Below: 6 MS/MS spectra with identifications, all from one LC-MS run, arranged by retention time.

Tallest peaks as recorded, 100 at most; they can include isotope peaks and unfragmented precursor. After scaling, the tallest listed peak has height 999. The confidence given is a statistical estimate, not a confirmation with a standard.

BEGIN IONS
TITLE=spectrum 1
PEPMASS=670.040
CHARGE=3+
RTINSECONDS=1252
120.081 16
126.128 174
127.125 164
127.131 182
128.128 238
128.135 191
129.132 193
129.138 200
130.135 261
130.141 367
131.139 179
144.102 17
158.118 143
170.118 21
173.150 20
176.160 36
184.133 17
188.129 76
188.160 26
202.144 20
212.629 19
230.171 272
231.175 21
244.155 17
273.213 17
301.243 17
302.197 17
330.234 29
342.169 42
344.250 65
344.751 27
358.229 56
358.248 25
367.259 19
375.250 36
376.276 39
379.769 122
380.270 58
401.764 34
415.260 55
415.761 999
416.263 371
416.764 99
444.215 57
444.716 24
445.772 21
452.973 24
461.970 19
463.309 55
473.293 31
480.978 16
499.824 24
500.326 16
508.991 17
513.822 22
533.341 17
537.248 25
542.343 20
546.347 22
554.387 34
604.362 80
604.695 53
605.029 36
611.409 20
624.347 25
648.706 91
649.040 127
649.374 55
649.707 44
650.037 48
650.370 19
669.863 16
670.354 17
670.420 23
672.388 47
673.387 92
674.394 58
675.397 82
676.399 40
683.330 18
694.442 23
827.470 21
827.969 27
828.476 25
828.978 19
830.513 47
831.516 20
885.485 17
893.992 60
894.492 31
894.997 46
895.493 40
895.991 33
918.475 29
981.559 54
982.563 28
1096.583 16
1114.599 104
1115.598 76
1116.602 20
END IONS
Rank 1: (+229.16)-QK(+229.16)DPVK(+229.16)GM(+15.99)TADD
How sure: probable
Alternatives: none
Fragment ions:
reporter: 126.128
reporter: 127.125
reporter: 127.131
reporter: 128.128
reporter: 128.135
reporter: 129.132
reporter: 129.138
reporter: 130.135
reporter: 130.141
reporter: 131.139
cleaved tag: 230.171
cleaved tag 13C: 231.175
a1+: 330.234
b1+: 358.229
b2++: 358.248
b3++: 415.761
b3++ 13C: 416.263
b3++ 13C2: 416.764
b5++: 513.822
internal PVK(+229.16): 554.387
internal PVK(+229.16)G: 611.409
p-CH4SO+++: 648.706
p-CH4SO+++ 13C: 649.040
p-CH4SO+++ 13C2: 649.374
p-CH4SO+++ 13C3: 649.707
b3+: 830.513
b3+ 13C: 831.516
y7-CH4SO+: 918.475
y9-CH4SO+: 1114.599
y9-CH4SO+ 13C: 1115.598
y9-CH4SO+ 13C2: 1116.602

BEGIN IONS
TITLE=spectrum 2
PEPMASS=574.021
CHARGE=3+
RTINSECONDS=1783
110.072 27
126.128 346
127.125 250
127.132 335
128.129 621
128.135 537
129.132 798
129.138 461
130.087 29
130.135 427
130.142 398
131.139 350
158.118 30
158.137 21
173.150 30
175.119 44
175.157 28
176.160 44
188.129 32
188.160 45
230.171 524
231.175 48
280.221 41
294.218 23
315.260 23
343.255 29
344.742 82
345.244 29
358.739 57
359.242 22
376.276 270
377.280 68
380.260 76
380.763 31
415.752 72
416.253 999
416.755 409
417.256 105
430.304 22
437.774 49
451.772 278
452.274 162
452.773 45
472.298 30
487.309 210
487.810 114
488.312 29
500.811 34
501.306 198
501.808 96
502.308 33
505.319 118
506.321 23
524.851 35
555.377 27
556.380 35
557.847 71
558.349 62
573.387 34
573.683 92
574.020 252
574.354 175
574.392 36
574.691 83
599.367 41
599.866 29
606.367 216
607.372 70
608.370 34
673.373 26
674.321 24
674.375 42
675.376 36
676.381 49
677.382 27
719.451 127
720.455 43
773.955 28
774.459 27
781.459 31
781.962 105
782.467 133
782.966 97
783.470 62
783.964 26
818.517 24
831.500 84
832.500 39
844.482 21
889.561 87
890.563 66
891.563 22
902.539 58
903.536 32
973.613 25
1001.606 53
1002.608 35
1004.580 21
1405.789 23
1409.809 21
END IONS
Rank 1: (+229.16)-K(+229.16)EDAVLTEK(+229.16)
How sure: secure
Alternatives: none
Fragment ions:
reporter: 126.128
reporter: 127.125
reporter: 127.132
reporter: 128.129
reporter: 128.135
reporter: 129.132
reporter: 129.138
reporter: 130.135
reporter: 130.142
reporter: 131.139
cleaved tag: 230.171
cleaved tag 13C: 231.175
b1++: 294.218
b2++: 358.739
b2++ 13C: 359.242
y1+: 376.276
y1+ 13C: 377.280
b3++: 416.253
b3++ 13C: 416.755
b3++ 13C2: 417.256
b4++: 451.772
b4++ 13C: 452.274
b4++ 13C2: 452.773
y2-H2O+: 487.309
y2-H2O+ 13C: 488.312
b5++: 501.306
b5++ 13C: 501.808
b5++ 13C2: 502.308
y2+: 505.319
y2+ 13C: 506.321
b6++: 557.847
b6++ 13C: 558.349
p+++: 574.020
p+++ 13C: 574.354
p+++ 13C2: 574.691
b7-H2O++: 599.367
b7-H2O++ 13C: 599.866
y3+: 606.367
y3+ 13C: 607.372
y3+ 13C2: 608.370
y4+: 719.451
y4+ 13C: 720.455
y5+: 818.517
b3+: 831.500
b3+ 13C: 832.500
y6+: 889.561
y6+ 13C: 890.563
y6+ 13C2: 891.563
b4+: 902.539
b4+ 13C: 903.536
a5+: 973.613
b5+: 1001.606
b5+ 13C: 1002.608
y7+: 1004.580

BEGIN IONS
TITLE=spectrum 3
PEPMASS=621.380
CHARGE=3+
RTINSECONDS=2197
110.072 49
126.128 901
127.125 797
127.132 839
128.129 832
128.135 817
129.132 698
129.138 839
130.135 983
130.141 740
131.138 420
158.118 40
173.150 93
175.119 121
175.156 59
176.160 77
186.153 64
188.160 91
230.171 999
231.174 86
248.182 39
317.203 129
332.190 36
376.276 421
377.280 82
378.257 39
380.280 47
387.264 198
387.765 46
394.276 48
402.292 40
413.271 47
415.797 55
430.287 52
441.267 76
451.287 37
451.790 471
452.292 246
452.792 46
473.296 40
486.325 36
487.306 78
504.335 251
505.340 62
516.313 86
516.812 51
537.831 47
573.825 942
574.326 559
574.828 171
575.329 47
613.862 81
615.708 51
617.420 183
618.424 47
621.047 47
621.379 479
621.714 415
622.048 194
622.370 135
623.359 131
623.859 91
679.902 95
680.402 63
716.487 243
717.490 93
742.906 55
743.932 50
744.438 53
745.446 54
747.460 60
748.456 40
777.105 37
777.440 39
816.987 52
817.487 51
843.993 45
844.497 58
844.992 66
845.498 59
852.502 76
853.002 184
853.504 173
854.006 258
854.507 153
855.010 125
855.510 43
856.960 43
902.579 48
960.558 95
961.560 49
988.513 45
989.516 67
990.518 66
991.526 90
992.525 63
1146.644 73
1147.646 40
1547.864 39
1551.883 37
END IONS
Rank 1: (+229.16)-SLK(+229.16)DEDVLQK(+229.16)
How sure: secure
Alternatives: none
Fragment ions:
reporter: 126.128
reporter: 127.125
reporter: 127.132
reporter: 128.129
reporter: 128.135
reporter: 129.132
reporter: 129.138
reporter: 130.135
reporter: 130.141
reporter: 131.138
cleaved tag: 230.171
cleaved tag 13C: 231.174
b1+: 317.203
y1+: 376.276
y1+ 13C: 377.280
b3++: 394.276
a2+: 402.292
b2+: 430.287
b4++: 451.790
b4++ 13C: 452.292
b4++ 13C2: 452.792
internal K(+229.16)D: 473.296
y2-H2O+: 486.325
y2-NH3+: 487.306
y2+: 504.335
y2+ 13C: 505.340
b5++: 516.313
b5++ 13C: 516.812
b6++: 573.825
b6++ 13C: 574.326
b6++ 13C2: 574.828
b6++ 13C3: 575.329
p-NH3+++: 615.708
y3+: 617.420
y3+ 13C: 618.424
p+++: 621.379
p+++ 13C: 621.714
p+++ 13C2: 622.048
b7++: 623.359
b7++ 13C: 623.859
b8++: 679.902
b8++ 13C: 680.402
y4+: 716.487
y4+ 13C: 717.490
b9++: 743.932
b9++ 13C: 744.438
b4+: 902.579
y6+: 960.558
y6+ 13C: 961.560
b6+: 1146.644
b6+ 13C: 1147.646

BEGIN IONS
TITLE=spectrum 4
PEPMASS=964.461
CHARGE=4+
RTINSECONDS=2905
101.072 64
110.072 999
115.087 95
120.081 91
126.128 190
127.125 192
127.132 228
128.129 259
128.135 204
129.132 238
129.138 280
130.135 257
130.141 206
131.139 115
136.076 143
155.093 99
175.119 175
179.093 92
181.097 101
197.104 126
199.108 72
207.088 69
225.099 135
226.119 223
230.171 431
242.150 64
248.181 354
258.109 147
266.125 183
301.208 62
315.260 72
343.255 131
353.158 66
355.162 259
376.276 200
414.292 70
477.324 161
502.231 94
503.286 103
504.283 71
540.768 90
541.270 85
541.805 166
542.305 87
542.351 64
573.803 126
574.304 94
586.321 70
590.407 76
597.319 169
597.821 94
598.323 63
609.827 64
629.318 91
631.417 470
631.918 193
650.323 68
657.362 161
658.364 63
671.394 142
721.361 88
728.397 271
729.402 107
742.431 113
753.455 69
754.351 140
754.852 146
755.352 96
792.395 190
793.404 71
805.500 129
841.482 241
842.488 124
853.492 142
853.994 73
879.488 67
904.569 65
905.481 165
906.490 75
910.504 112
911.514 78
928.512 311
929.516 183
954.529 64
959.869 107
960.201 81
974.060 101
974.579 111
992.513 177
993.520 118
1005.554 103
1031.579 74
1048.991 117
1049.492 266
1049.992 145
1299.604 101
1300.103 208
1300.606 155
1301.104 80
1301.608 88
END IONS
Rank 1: (+229.16)-LC(+57.02)M(+15.99)AALSHQPQEFPTYVEPTNDEIC(+57.02)EAFRR
How sure: probable
Alternatives: none
Fragment ions:
Imm-Q: 101.072
Imm-H: 110.072
Imm-F: 120.081
reporter: 126.128
reporter: 127.125
reporter: 127.132
reporter: 128.129
reporter: 128.135
reporter: 129.132
reporter: 129.138
reporter: 130.135
reporter: 130.141
reporter: 131.139
Imm-Y: 136.076
y1+: 175.119
cleaved tag: 230.171
a1+: 315.260
b1+: 343.255
internal SHQ: 353.158
internal PQE: 355.162
internal PQEF: 502.231
b2+: 503.286
y8++: 540.768
y8++ 13C: 541.270
b3-CH4SO+: 586.321
b9++: 629.318
b3+: 650.323
b4-CH4SO+: 657.362
b4-CH4SO+ 13C: 658.364
b4+: 721.361
b5-CH4SO+: 728.397
b5-CH4SO+ 13C: 729.402
y12++: 754.351
y12++ 13C: 754.852
y12++ 13C2: 755.352
b5+: 792.395
b5+ 13C: 793.404
b6-CH4SO+: 841.482
b6-CH4SO+ 13C: 842.488
b6+: 905.481
b6+ 13C: 906.490
b7-CH4SO+: 928.512
b7-CH4SO+ 13C: 929.516
b7+: 992.513
b7+ 13C: 993.520
y17++: 1048.991
y17++ 13C: 1049.492
y17++ 13C2: 1049.992
y21++: 1299.604
y21++ 13C: 1300.103
y21++ 13C2: 1300.606
y21++ 13C3: 1301.104

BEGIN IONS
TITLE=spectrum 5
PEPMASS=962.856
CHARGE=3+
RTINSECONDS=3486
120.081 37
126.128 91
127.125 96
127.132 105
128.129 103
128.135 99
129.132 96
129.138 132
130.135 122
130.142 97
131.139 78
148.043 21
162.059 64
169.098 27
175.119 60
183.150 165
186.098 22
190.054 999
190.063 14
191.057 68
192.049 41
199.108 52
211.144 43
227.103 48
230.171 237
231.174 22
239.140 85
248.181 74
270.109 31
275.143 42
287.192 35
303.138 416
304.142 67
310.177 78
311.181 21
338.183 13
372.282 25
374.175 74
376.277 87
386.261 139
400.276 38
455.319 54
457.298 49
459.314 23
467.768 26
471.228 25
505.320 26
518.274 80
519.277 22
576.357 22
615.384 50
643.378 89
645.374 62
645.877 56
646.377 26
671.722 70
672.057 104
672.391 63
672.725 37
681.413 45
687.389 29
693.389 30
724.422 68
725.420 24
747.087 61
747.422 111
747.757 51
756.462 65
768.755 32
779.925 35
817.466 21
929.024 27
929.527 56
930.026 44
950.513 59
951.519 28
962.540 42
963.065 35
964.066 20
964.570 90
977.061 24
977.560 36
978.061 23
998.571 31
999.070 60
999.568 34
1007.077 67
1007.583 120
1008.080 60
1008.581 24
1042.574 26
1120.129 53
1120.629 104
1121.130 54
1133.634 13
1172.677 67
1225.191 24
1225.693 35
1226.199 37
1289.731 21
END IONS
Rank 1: (+42.01)-M(+15.99)LAPIPEPK(+229.16)PGDLIEIFRPM(+15.99)YR
How sure: probable
Alternatives: none
Fragment ions:
Imm-F: 120.081
reporter: 126.128
reporter: 127.125
reporter: 127.132
reporter: 128.129
reporter: 128.135
reporter: 129.132
reporter: 129.138
reporter: 130.135
reporter: 130.142
reporter: 131.139
a1+: 162.059
y1+: 175.119
b1+: 190.054
b1+ 13C: 191.057
cleaved tag: 230.171
cleaved tag 13C: 231.174
b2-CH4SO+: 239.140
internal PGD: 270.109
a2+: 275.143
b2+: 303.138
b2+ 13C: 304.142
b3-CH4SO+: 310.177
b3-CH4SO+ 13C: 311.181
y2+: 338.183
b3+: 374.175
b4+: 471.228
y4-CH4SO+: 518.274
y4-CH4SO+ 13C: 519.277
internal PEPK(+229.16): 681.413
internal PK(+229.16)PGD: 724.422
internal PK(+229.16)PGD 13C: 725.420
y10-CH4SO+: 1289.731

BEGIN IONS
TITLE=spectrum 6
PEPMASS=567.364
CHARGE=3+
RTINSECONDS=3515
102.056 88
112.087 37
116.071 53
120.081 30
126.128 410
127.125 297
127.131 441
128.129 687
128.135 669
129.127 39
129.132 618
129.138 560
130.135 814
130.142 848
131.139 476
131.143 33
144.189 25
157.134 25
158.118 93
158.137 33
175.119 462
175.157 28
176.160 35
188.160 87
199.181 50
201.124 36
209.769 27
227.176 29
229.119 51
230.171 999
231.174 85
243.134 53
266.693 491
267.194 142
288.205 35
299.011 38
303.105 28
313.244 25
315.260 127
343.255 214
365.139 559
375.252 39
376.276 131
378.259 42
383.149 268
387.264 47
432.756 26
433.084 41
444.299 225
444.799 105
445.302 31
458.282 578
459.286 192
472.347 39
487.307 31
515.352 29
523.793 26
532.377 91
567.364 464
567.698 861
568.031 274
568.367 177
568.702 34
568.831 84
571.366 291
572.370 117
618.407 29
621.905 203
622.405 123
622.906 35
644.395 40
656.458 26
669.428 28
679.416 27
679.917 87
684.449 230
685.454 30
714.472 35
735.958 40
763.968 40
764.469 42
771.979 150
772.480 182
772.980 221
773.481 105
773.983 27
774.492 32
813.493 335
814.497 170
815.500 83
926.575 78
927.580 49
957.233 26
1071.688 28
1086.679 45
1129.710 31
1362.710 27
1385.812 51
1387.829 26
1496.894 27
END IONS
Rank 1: (+229.16)-LDILELLEK(+229.16)R
How sure: secure
Alternatives: none
Fragment ions:
Imm-E: 102.056
Imm-R-NH3: 112.087
reporter: 126.128
reporter: 127.125
reporter: 127.131
reporter: 128.129
reporter: 128.135
reporter: 129.127
reporter: 129.132
reporter: 129.138
reporter: 130.135
reporter: 130.142
reporter: 131.139
reporter: 131.143
y1+: 175.119
internal IL-CO: 199.181
internal DI-CO: 201.124
internal IL: 227.176
internal DI: 229.119
cleaved tag: 230.171
cleaved tag 13C: 231.174
internal LE: 243.134
y2++: 266.693
y2++ 13C: 267.194
a1+: 315.260
b1+: 343.255
y5++: 444.299
y5++ 13C: 444.799
y5++ 13C2: 445.302
b2+: 458.282
b2+ 13C: 459.286
internal EK(+229.16): 487.307
y2-NH3+: 515.352
y2+: 532.377
p+++: 567.364
p+++ 13C: 567.698
p+++ 13C2: 568.031
p+++ 13C3: 568.367
b3+: 571.366
b3+ 13C: 572.370
y8++: 621.905
y8++ 13C: 622.405
y8++ 13C2: 622.906
y3-NH3+: 644.395
a4+: 656.458
y9++: 679.416
b4+: 684.449
b4+ 13C: 685.454
b5+: 813.493
b5+ 13C: 814.497
b5+ 13C2: 815.500
b6+: 926.575
b6+ 13C: 927.580
y7+: 1129.710

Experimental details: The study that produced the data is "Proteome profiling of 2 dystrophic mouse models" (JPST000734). The biological material was derived from Mus musculus. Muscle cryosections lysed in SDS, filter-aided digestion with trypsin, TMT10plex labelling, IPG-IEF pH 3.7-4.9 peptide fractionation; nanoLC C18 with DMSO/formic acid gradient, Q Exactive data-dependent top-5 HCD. The protease here was trypsin. Run on Q Exactive, fragmented with HCD.